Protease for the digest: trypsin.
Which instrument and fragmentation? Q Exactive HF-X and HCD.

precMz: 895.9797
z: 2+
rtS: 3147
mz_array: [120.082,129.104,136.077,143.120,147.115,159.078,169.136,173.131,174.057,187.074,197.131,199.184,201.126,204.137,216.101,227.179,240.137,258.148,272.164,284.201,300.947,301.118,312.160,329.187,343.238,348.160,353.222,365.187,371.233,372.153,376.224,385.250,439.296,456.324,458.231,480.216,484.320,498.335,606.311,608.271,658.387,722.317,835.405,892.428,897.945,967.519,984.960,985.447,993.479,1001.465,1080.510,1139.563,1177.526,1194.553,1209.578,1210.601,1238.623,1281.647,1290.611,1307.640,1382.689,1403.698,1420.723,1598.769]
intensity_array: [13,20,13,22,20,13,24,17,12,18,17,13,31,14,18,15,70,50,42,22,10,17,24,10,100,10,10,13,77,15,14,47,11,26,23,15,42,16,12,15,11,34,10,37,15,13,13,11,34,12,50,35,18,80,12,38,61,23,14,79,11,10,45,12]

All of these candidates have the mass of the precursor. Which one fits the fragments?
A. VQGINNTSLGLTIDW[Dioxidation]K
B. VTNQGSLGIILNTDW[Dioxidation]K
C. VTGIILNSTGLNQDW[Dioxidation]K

Candidate C. b and y ions matched: 3 for A, 4 for B and 16 for C.

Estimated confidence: 90%
Explained peaks: {"147.115": "y1", "365.187": "y2", "480.216": "y3", "608.271": "y4", "722.317": "y5", "835.405": "y6", "892.428": "y7", "993.479": "y8", "1080.510": "y9", "1194.553": "y10", "1307.640": "y11", "1420.723": "y12", "201.126": "b2", "258.148": "b3", "371.233": "b4", "484.320": "b5", "129.104": "y1-18", "348.160": "y2-17", "1177.526": "y10-17", "1290.611": "y11-17", "1403.698": "y12-17", "240.137": "b3-18", "353.222": "b4-18", "173.131": "a2", "343.238": "a4", "456.324": "a5", "159.078": "internal TG", "199.184": "internal II-28", "227.179": "internal II", "272.164": "internal TGI", "284.201": "internal GII", "385.250": "internal TGII"}